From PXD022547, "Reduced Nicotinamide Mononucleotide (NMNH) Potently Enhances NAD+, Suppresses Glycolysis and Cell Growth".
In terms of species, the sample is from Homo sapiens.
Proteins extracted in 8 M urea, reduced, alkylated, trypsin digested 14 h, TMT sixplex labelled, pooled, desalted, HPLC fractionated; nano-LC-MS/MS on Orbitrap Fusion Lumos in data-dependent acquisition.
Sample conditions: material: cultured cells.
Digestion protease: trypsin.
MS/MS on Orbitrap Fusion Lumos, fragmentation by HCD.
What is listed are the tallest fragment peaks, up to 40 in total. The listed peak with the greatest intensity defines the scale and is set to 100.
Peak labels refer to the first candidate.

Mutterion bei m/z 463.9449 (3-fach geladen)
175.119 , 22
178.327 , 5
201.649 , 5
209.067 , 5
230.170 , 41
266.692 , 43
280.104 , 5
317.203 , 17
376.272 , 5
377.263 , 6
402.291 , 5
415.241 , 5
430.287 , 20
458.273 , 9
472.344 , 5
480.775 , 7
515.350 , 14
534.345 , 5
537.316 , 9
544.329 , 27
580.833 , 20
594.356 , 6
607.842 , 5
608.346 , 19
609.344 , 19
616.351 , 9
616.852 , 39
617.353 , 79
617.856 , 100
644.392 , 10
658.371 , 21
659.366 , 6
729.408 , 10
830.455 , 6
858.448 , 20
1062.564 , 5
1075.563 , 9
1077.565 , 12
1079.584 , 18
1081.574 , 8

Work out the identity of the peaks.
y1+ 175.119
tag ion 230.170
y2++ 266.692
b1+ 317.203
a2+ 402.291
y5-NH3++ 415.241
b2+ 430.287
parent-NH3+++ 458.273
y6++ 480.775
y2-NH3+ 515.350
y7++ 537.316
b3+ 544.329
y3-NH3+ 644.392
b4+ 658.371
b5+ 729.408
a6+ 830.455
b6+ 858.448

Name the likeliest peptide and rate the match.
[+229.1629]-SINNAEK[+229.1629]R (high, 99%)

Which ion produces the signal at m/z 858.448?
m/z 858.448 is labelled b6+, which refers to the first 6 residues (SINNAE), charge 1+.

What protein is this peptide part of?
Small ribosomal subunit protein uS8 (RPS15A, P62244), residues 13 to 20.